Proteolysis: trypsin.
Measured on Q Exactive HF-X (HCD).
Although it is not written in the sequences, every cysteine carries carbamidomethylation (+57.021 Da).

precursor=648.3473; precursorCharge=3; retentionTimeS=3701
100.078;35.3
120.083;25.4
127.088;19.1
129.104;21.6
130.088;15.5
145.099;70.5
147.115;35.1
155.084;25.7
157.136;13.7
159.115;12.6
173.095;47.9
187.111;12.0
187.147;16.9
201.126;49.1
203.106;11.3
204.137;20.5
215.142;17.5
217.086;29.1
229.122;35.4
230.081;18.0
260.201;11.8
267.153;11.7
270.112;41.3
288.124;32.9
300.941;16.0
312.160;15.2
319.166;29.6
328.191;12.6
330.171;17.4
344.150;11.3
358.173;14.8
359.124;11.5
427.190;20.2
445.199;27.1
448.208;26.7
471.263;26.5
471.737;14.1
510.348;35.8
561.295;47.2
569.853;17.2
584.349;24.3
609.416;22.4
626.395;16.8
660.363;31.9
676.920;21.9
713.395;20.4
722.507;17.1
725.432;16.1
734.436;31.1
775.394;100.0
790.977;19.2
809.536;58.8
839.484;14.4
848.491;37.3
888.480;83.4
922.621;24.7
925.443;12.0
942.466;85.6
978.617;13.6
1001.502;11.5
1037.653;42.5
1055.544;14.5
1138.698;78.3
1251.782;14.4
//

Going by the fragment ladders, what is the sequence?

Precursor: m/z 648.3473; charge: 3+; neutral mass: 1942.020 Da.

y series from the C-terminal end, starting value H2O + H+ (19.018):
y1 147.115: +128.097 = K
y2 204.137: +57.022 = G
y3 319.166: +115.029 = possibly D
y4 448.208: +129.042 = E
y5 561.295: +113.087 = L/I
y6 660.363: +99.068 = V
y7 775.394: +115.031 = D
y8 888.480: +113.086 = L/I
Interval from the last y ion to the full peptide (MH+): 1054.55 = a stretch of undetermined residues

Reading the b ions from the N-terminus, with a proton (1.007) as the start:
b2 230.081: +229.074 = perhaps D + N (order unknown)
b3 358.173: +128.092 = K
b4 471.263: +113.090 = L/I
b5 584.349: +113.086 = L/I
b6 713.395: +129.046 = E
b8 942.466: +229.071 = perhaps D + N (order unknown)
b9 1055.544: +113.078 = L/I

Reading, N- to C-terminus: [229.074 Da]KLLE[229.071 Da]LLDVLE[115.029 Da]GK (unresolved stretches are given as masses). Mass does not tell L from I, so L stands for either.

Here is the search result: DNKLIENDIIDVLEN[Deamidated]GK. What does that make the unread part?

DN weighs 229.070, for the gap of 229.074.
ND weighs 229.070, for the gap of 229.071.
N[Deamidated] weighs 115.027, for the gap of 115.029.
Whole peptide: calculated 1941.990 Da, measured 1942.020.

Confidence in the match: firm, 99%
What each peak is: 129.10: y1-H2O; 130.09: y1-NH3; 147.12: y1; 187.11: y2-NH3; 204.14: y2; 230.08: b2; 319.17: y3; 328.19: internal-IDV; 358.17: b3; 359.12: internal-END; 448.21: y4; 471.26: b4; 471.74: b8^2; 561.30: y5; 584.35: b5; 660.36: y6; 713.40: b6; 775.39: y7; 888.48: y8; 925.44: b8-NH3; 942.47: b8; 1055.54: b9